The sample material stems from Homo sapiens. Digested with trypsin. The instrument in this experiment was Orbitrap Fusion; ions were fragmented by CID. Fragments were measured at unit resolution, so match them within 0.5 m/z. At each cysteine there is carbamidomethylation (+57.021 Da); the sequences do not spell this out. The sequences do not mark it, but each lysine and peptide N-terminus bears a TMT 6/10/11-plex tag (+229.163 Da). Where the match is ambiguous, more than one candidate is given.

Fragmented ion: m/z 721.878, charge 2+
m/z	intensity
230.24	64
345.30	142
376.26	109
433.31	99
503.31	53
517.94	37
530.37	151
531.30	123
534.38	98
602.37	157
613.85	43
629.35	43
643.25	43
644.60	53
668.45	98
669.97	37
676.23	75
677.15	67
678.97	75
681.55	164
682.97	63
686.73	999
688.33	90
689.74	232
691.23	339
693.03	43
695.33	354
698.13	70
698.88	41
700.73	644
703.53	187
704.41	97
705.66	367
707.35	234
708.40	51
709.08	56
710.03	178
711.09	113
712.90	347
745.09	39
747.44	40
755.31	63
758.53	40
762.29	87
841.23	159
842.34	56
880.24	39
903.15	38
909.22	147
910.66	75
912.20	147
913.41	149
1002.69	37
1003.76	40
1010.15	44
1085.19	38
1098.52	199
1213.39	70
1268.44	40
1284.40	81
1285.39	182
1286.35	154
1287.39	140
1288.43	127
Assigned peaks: 376.26 is y(1) +K, 433.31 is y(2) +G, 534.38 is y(3) +T, 681.55 is y(4) +F, 841.23 is y(5) +C, 1098.52 is y(7) +WA, 345.30 is b(1) +N[Deamidated], 602.37 is b(3) +WA, 762.29 is b(4) +C, 909.22 is b(5) +F, 503.31 is a(2), 712.90 is p-H2O 2+, 842.34 is y(5) M+1
Ranking:
1. N[Deamidated]WACFTGK - secure, 99%
Modified residues: deamidation on N1 | Chemical formula: C60[13C]8H101N13[15N]2O17S | Organism: Homo sapiens | Neutral mass: 1441.741 Da | Residues whose order the peaks leave open: W2-A3